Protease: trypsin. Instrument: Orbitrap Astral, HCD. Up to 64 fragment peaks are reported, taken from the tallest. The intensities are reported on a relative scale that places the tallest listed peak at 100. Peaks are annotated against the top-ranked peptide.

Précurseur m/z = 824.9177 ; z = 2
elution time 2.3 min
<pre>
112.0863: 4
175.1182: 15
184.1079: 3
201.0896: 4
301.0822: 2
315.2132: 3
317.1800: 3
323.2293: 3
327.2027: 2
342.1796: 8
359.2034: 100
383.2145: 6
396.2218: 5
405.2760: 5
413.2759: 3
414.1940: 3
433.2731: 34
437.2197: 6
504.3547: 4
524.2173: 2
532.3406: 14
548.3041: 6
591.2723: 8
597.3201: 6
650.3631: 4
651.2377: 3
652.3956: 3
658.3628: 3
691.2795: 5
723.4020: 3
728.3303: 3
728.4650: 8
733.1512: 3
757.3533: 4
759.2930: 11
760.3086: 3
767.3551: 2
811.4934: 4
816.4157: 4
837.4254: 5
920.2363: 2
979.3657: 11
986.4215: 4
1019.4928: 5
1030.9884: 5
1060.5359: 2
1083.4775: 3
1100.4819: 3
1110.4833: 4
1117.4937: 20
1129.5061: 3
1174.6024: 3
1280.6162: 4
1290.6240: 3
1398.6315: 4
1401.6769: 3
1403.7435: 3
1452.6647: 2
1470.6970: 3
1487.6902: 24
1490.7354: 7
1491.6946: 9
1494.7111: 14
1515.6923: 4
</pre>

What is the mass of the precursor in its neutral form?
Take the m/z, subtract 1.00728, multiply what remains by 2, and you get 1647.821 Da.

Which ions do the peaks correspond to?
y1 +R 175.1182; y3 +PS 359.2034; y6 +GC(cam)D 691.2795; y10 1117.4937; b1 +(tmtpro)-Q 433.2731; b2 +V 532.3406; b4 +PV 728.4650; b9 1290.6240; y3-NH3 342.1796; y10-NH3 1100.4819; b5-H2O 811.4934; a1 405.2760; parent-NH3²⁺ 816.4157; R-NH3 immonium 112.0863

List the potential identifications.
(tmtpro)-QVPVTEGC(cam)DPSR, very high

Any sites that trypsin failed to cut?
Zero missed sites.

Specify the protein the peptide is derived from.
Filamin-A (FLNA, P21333), residues 1346 to 1357.